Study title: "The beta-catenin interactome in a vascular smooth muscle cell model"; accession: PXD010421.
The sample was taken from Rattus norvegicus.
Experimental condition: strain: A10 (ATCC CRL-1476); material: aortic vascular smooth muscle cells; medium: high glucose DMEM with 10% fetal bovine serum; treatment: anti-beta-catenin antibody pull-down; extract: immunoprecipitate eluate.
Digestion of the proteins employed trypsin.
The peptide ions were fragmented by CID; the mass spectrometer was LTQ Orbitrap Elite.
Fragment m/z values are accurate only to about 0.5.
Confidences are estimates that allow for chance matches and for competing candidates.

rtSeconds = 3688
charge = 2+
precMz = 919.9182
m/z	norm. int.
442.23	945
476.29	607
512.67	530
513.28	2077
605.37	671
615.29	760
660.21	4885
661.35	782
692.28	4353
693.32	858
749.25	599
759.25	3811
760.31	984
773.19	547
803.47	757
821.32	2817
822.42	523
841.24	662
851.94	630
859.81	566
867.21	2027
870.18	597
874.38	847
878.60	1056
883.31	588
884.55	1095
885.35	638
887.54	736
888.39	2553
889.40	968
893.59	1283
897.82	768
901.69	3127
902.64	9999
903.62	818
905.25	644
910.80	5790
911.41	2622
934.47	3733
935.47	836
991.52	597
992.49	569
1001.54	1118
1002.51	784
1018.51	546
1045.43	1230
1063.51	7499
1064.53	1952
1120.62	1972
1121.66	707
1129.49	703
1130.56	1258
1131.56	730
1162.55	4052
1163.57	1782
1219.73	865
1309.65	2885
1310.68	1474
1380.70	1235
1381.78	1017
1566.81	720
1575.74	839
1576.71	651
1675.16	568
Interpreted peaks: 476.29 -> y4 | 605.37 -> y5 | 692.28 -> y6 | 821.32 -> y7 | 934.47 -> y8 | 1063.51 -> y9 | 1162.55 -> y10 | 1309.65 -> y11 | 1380.70 -> y12 | 1566.81 -> y13 | 1018.51 -> b9 | 1045.43 -> y9-H2O | 442.23 -> b4-NH3 | 513.28 -> b5-NH3 | 660.21 -> b6-NH3 | 887.54 -> b8-H2O | 888.39 -> b8-NH3 | 1001.54 -> b9-NH3 | 1129.49 -> b10-H2O | 1130.56 -> b10-NH3 | 1575.74 -> b14-H2O | 910.80 -> prec-H2O²⁺ | 661.35 -> b6-NH3 M+1 | 693.32 -> y6 M+1 | 822.42 -> y7 M+1 | 889.40 -> b8-NH3 M+1 | 935.47 -> y8 M+1 | 1002.51 -> b9-NH3 M+1 | 1064.53 -> y9 M+1 | 1131.56 -> b10-NH3 M+1 | 1163.57 -> y10 M+1 | 1310.68 -> y11 M+1 | 1381.78 -> y12 M+1
Best candidate: QSGE[Carbamidomethyl]AFVELESEDDVK
Probability correct: 30%
Alternatives: [Carbamidomethyl]-QSGEAFVELESEDDVK (15%)
The site of the modification is ambiguous.